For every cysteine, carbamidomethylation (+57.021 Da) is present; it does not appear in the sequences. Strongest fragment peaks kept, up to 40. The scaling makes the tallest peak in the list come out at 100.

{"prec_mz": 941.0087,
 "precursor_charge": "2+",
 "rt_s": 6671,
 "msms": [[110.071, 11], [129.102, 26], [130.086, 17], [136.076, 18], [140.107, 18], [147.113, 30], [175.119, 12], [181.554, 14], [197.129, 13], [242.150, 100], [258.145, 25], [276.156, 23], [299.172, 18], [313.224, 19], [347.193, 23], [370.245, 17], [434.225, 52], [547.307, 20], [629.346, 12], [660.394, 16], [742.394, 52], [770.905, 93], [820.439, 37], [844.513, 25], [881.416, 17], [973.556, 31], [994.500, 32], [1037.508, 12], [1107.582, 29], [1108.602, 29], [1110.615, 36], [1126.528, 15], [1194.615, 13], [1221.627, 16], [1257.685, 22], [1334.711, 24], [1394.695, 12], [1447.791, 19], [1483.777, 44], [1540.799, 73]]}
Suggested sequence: AGLVGPEFHEK(prop)LLSAEK
ID confidence: 0.90
Mods: propionylation on K11 | Molecular formula: C86H137N21O26 | Error: -0.8 ppm | Share of listed intensity explained: 75% | Bond coverage: 13 of 16 | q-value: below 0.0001 | From protein: Plectin (PLEC, Q15149) | Location: 3221-3237 | Taxon: Homo sapiens | Precursor neutral mass: 1880.003 Da | Stretches of unproven order: A1-L3, P6-E7
Peak labels: 110.071 [imm H], 129.102 [y1-H2O], 130.086 [y1-NH3], 147.113 [y1], 242.150 [b3], 258.145 [y2-H2O], 276.156 [y2], 347.193 [y3], 434.225 [y4], 547.307 [y5], 629.346 [y10^2], 660.394 [y6], 742.394 [y12^2], 770.905 [y13^2], 820.439 [y14^2], 844.513 [y7], 973.556 [y8], 1037.508 [b10], 1110.615 [y9], 1221.627 [b11], 1257.685 [y10], 1334.711 [b12], 1447.791 [b13], 1483.777 [y12], 1540.799 [y13]

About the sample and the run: Organisms in this study: Escherichia coli and Homo sapiens. Sample details: strain: A549; material: cells; treatment: no fixation; dose: 1 mM labeling reagent; time: 30 min labeling; medium: Ham's F-12K with 10% FBS. The protease here was trypsin. Note that the data were acquired on Orbitrap Eclipse with HCD fragmentation.